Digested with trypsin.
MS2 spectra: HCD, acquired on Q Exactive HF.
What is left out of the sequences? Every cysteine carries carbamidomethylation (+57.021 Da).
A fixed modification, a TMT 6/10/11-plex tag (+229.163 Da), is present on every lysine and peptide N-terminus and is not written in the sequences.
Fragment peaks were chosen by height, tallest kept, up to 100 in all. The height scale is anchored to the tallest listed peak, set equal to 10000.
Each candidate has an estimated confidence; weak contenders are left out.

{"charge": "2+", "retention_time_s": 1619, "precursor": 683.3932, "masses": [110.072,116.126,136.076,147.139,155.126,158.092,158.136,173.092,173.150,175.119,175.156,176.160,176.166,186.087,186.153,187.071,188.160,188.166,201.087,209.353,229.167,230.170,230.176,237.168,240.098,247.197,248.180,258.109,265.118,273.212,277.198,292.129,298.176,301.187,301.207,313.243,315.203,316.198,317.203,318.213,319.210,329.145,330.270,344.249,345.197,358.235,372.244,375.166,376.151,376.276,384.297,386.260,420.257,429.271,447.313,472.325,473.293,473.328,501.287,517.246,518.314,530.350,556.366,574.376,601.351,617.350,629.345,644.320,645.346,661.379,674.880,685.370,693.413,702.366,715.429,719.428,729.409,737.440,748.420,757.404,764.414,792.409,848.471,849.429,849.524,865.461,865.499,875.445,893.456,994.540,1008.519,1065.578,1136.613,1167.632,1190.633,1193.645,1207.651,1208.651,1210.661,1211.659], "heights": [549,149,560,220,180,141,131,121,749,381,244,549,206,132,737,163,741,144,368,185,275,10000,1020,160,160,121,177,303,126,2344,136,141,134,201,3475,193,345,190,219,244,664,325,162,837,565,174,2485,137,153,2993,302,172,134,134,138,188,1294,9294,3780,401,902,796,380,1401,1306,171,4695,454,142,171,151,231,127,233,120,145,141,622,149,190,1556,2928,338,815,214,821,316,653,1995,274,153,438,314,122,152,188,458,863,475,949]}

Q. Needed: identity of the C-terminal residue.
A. Lysine (K)

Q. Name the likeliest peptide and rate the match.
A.
* AAEQYTPK, probability 99%

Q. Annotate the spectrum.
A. y1 = 376.28, y2 = 473.33, y3 = 574.38, y4 = 737.44, y5 = 865.50, y6 = 994.54, y7 = 1065.58, b1 = 301.21, b2 = 372.24, b3 = 501.29, b4 = 629.35, b5 = 792.41, b6 = 893.46, y3-H2O = 556.37, y4-H2O = 719.43, y5-NH3 = 848.47, b6-H2O = 875.45, a1 = 273.21, a2 = 344.25, a3 = 473.29, a4 = 601.35, a5 = 764.41, a6 = 865.46, parent-NH3++ = 674.88, int(AE-CO) = 173.09, int(AE) = 201.09, int(EQ-H2O) = 240.10, int(EQ) = 258.11, int(YT) = 265.12, int(QY) = 292.13, int(AEQ) = 329.15, Imm-Y = 136.08, cleaved tag = 230.17

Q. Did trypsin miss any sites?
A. Missed sites: 0.

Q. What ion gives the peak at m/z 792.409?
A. m/z 792.409, ion b5, the first 5 residues (AAEQY), charge 1+.